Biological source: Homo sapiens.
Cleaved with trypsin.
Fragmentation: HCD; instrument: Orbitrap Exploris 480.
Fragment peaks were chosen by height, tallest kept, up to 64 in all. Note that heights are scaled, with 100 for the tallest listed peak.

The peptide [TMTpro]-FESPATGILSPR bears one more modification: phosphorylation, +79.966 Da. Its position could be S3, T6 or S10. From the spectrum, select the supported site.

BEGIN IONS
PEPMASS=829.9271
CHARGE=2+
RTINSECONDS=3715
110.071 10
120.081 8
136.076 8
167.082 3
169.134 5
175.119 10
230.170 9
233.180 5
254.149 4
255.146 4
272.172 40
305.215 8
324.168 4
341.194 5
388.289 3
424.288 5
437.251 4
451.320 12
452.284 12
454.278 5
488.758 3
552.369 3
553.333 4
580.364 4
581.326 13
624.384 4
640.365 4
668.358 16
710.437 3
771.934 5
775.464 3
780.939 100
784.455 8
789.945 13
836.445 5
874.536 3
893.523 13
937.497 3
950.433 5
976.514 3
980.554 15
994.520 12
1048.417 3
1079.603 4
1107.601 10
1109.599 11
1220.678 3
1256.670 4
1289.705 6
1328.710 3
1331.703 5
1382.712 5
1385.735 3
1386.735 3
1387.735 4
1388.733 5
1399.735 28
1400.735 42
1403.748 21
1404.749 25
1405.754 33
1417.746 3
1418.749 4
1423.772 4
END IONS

The modified residue is S10: [TMTpro]-FESPATGILS[Phospho]PR. The observation of b6 at 937.497, b7 at 994.520 and b8 at 1107.601 is consistent with S10 and inconsistent with T6. Fits S10, not S3: b3 at 668.358, b7 at 994.520 and b8 at 1107.601.

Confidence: 99%
Marked peaks:
y1	175.119
y2	272.172
b1	452.284
b2	581.326
b3	668.358
b5	836.445
b6	937.497
b7	994.520
b8	1107.601
b9	1220.678
y2-NH3	255.146
y3-H3PO4	341.194
y4-H3PO4	454.278
y6-H3PO4	624.384
y9-H3PO4	893.523
y10-H3PO4	980.554
y11-H3PO4	1109.599
b7-H2O	976.514
b10-H3PO4	1289.705
a1	424.288
a2	553.333
a3	640.365
a8	1079.603
p-H3PO4^2	780.939
F immonium	120.081
tag ion	305.215